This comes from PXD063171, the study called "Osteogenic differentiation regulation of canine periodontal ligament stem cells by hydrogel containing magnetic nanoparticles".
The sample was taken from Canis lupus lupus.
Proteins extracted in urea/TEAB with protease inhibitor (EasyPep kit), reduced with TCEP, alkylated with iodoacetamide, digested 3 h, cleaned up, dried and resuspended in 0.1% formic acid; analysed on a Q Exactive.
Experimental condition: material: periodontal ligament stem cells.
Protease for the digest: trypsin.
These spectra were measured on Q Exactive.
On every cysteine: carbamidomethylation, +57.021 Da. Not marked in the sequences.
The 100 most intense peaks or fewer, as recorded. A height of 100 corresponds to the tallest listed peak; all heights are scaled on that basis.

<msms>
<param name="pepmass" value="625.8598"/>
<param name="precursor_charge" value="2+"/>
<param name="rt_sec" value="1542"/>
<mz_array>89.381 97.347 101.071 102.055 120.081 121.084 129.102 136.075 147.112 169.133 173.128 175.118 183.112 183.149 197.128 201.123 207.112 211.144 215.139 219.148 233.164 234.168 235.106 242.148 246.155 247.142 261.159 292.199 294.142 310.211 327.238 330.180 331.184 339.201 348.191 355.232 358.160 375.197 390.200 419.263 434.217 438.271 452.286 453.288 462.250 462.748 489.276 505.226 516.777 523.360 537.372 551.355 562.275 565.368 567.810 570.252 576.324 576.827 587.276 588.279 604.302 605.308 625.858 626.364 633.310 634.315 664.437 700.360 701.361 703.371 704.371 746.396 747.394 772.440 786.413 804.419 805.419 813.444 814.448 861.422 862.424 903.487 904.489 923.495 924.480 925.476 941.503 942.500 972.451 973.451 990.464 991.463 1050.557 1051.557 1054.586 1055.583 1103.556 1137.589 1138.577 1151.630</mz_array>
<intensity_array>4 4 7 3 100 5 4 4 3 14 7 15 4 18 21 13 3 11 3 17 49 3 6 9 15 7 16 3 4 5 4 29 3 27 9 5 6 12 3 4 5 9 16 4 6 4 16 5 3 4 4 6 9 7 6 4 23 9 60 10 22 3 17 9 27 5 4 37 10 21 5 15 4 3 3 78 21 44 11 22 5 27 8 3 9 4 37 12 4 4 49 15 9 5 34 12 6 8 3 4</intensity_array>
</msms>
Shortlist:
1) VPLQLLPDEAR [high]
Modified residues: none; Chemical formula: C56H95N15O17; Error: +1.6 ppm; Matched intensity: 42%; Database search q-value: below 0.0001; Protein match: NADH dehydrogenase [ubiquinone] 1 subunit C2 (NDUFC2, A0A8C0RQT3); Position in protein: 9-19; Protein's organism: Canis lupus; Residues whose order the peaks leave open: P7-D8
Ions assigned: 101.071 = immonium Q, 102.055 = immonium E, 169.133 = a2, 175.118 = y1, 197.128 = b2, 246.155 = y2, 292.199 = b3-18, 294.142 = y5^2, 310.211 = b3, 339.201 = internal PLQ, 355.232 = internal LQL, 375.197 = y3, 438.271 = b4, 452.286 = internal PLQL, 453.288 = internal PLQL iso1, 462.250 = y8-18^2, 462.748 = y8-18^2 iso1, 523.360 = a5, 551.355 = b5, 565.368 = internal PLQLL, 567.810 = y10-17^2, 570.252 = y5-17, 576.324 = y10^2, 576.827 = y10^2 iso1, 587.276 = y5, 588.279 = y5 iso1, 625.858 = prec^2, 626.364 = prec^2 iso1, 664.437 = b6, 700.360 = y6, 701.361 = y6 iso1, 813.444 = y7, 814.448 = y7 iso1, 923.495 = y8-18, 924.480 = y8-17, 925.476 = y8-17 iso1, 941.503 = y8, 942.500 = y8 iso1, 1054.586 = y9, 1055.583 = y9 iso1, 1151.630 = y10
Probably mixed in: FLEDIAQQMR (2+), giving 261.159 = b2, 390.200 = b3, 434.217 = y3, 505.226 = b4, 562.275 = y4, 633.310 = y5, 746.396 = y6, 861.422 = y7, 990.464 = y8